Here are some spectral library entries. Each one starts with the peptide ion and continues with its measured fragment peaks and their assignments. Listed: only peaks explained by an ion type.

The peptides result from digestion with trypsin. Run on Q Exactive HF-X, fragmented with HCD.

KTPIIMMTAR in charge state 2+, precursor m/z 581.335
	175.121,32 "y1"
	212.142,11 "b2-H2O"
	230.153,18 "b2"
	324.234,8 "PII internal"
	466.762,43 "y8++"
	478.249,10 "y4"
	572.327,10 "p-H2O++"
	609.293,27 "y5"
	722.378,55 "y6"
	835.467,14 "y7"
	932.519,100 "y8"
	1033.570,13 "y9"
Confidence in the match: almost certain, 99%

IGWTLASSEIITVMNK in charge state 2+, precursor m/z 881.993
	129.104,16 "y1-H2O"
	147.115,17 "y1"
	159.094,100 "W immonium"
	185.131,12 "LA internal"
	215.142,10 "TL internal"
	244.111,16 "GW internal"
	261.159,22 "y2"
	288.137,11 "WT internal"
	327.149,16 "GWT-H2O internal"
	345.161,19 "GWT internal"
	357.199,20 "b3"
	392.201,44 "y3"
	440.235,34 "b4-H2O"
	458.246,41 "b4"
	491.270,20 "y4"
	543.337,14 "a5"
	571.336,10 "b5"
	592.320,49 "y5"
	624.356,10 "b6-H2O"
	705.403,22 "y6"
	818.494,14 "y7"
	947.536,11 "y8"
	1034.571,32 "y9"
	1121.600,69 "y10"
	1192.640,88 "y11"
	1305.732,34 "y12"
	1406.770,25 "y13"
Confidence in the match: highly likely, 90%